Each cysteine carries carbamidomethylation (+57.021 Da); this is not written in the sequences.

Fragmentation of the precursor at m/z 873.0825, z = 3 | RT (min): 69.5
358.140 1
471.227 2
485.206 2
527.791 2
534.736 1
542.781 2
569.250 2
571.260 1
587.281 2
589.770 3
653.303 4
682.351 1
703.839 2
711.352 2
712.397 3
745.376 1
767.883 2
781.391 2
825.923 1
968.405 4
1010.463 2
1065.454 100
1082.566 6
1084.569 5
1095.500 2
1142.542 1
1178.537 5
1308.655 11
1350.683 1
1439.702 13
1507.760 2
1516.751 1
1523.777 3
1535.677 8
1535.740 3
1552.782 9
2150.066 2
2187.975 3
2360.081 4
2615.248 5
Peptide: TTVKPGQCPLPEMIPPCAASCFR
Conf.: 0.90
Modifications: only the fixed ones
Precursor mass error: -2.5 ppm
Bond coverage: 8 of 22
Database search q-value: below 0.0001
Stretches of unproven order: T1-K4, P5-Q7, C8-L10, P11-E12, P16-A19, S20-R23
Peak annotations: 358.140 [PEM internal] | 471.227 [LPEM internal] | 569.250 [y4] | 589.770 [y10(2+)] | 653.303 [PGQCPL internal] | 711.352 [b13-18(2+)] | 712.397 [b7] | 767.883 [b14-18(2+)] | 968.405 [y8] | 1065.454 [y9] | 1082.566 [b10] | 1178.537 [y10] | 1308.655 [b12] | 1439.702 [b13] | 1535.677 [y13] | 1535.740 [b14-17] | 1552.782 [b14] | 2187.975 [y19]

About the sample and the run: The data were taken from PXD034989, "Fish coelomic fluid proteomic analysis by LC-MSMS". Digestion: trypsin. The mass spectrometer was timsTOF Pro.